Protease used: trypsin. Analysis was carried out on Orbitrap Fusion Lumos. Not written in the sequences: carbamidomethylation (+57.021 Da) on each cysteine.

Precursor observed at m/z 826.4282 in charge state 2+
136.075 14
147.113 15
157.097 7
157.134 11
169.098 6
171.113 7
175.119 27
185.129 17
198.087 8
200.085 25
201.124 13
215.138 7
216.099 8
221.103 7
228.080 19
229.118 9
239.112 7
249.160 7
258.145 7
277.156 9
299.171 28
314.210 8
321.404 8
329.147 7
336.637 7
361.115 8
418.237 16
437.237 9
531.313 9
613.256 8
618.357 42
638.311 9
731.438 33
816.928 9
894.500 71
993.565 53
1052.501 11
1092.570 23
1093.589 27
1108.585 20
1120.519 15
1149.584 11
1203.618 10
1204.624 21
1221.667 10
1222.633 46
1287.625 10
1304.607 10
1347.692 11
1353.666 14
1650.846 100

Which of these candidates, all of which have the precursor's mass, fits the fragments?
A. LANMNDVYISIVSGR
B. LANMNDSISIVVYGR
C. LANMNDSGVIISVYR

Pick A, LANMNDVYISIVSGR. Matched b and y ions per candidate: 11 for A, 7 for B and 7 for C.

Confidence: near certain, 99%
Ions assigned: y1 +R at 175.12 | y4 +VSG at 418.24 | y6 +SI at 618.36 | y7 +I at 731.44 | y8 +Y at 894.50 | y9 +V at 993.57 | y10 +D at 1108.59 | y11 +N at 1222.63 | y12 +M at 1353.67 | b2 +LA at 185.13 | b3 +N at 299.17 | y11-H2O at 1204.62 | a2 at 157.13 | int. IS at 201.12 | int. YI-CO at 249.16 | int. YI at 277.16 | int. NDV at 329.15 | int. MND at 361.12 | Y immonium at 136.08